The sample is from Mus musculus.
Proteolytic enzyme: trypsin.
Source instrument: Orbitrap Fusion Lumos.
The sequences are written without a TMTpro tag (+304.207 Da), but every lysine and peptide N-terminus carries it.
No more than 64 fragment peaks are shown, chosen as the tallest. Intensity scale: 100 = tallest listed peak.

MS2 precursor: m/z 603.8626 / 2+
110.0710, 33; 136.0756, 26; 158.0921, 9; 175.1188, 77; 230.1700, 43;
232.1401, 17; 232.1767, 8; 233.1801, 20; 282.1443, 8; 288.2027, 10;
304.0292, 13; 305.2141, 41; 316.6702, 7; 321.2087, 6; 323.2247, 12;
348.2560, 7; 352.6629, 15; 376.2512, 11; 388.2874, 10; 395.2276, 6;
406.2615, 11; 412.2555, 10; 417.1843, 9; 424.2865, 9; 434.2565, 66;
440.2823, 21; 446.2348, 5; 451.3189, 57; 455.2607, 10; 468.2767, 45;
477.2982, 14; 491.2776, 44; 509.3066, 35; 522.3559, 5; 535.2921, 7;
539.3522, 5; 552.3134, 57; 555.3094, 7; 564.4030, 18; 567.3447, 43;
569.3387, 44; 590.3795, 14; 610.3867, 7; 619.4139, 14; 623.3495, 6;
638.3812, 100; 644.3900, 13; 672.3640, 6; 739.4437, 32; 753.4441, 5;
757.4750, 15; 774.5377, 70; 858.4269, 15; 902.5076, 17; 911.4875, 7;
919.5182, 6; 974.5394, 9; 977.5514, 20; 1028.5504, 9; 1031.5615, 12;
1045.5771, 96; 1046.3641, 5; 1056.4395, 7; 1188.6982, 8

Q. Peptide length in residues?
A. 8 residues long.

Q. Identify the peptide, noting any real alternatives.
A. YVAPPSLR (firm)

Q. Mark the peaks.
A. 638.3812 -> b3 | 175.1188 -> y1 | 552.3134 -> y5-NH3 | 468.2767 -> b1 | 569.3387 -> y5 | 567.3447 -> b2 | 305.2141 -> cleaved tag | 739.4437 -> y7 | 136.0756 -> imm(Y) | 440.2823 -> a1 | 455.2607 -> y4-NH3 | 288.2027 -> y2 | 158.0921 -> y1-NH3 | 282.1443 -> internal PPS | 610.3867 -> a3 | 919.5182 -> b6 | 623.3495 -> y6-NH3 | 395.2276 -> internal PPSL | 539.3522 -> a2

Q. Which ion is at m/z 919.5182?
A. The ion b6 gives the peak at m/z 919.5182; it corresponds to the first 6 residues (YVAPPS), charge 1+.